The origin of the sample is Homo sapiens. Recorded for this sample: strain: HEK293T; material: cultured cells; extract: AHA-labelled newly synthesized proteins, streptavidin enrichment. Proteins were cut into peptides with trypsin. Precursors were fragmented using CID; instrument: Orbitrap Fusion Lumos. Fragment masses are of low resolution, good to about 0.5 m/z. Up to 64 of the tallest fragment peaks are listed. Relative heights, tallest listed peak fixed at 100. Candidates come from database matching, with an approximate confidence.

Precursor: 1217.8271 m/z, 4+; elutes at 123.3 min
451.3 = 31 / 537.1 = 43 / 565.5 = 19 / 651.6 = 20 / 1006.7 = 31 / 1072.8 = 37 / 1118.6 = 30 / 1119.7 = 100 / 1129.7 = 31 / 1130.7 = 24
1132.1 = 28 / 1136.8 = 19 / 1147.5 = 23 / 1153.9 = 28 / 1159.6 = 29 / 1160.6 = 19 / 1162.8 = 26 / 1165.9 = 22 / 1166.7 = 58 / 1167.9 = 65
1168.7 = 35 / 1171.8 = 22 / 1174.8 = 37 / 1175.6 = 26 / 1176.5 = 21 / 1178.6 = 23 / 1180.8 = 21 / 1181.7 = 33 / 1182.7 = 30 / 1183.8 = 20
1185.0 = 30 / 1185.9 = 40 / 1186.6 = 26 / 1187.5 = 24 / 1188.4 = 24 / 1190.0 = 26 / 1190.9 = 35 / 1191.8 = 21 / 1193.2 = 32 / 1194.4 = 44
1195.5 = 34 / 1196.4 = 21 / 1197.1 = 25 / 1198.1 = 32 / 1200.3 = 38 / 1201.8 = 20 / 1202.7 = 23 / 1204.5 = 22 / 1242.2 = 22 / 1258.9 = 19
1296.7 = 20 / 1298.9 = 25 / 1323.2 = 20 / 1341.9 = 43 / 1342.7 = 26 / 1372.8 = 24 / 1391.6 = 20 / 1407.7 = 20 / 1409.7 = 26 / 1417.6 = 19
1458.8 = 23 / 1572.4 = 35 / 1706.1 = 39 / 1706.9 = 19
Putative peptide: [TMTpro]-DSSVLDGTDSQTGNDEEAFDFFEEQDQVAEEGPPVQSLK[TMTpro]
Match confidence: strong, 90%
Runners-up: none close
Modifications: a TMTpro tag on the N-terminus and a TMTpro tag on K39 | Precursor error: +3.9 ppm | Matched intensity: 29% | Bonds covered: 11 of 38 | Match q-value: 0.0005 | Protein: HCLS1-binding protein 3 (HS1BP3, Q53T59) | Observed mass: 4867.279 Da
Fragment annotation: 451.3 -> y1, 651.6 -> y3, 1072.8 -> y7, 537.1 -> y7++, 1129.7 -> y8, 565.5 -> y8++, 1258.9 -> y9, 1458.8 -> y11, 1167.9 -> y18++, 1298.9 -> y20++, 1407.7 -> y22++, 1409.7 -> b11, 1136.8 -> b19++, 1341.9 -> b22++, 1706.1 -> b28++, 1391.6 -> b11-H2O, 1194.4 -> b20++ or b9, 1130.7 -> y8 isotope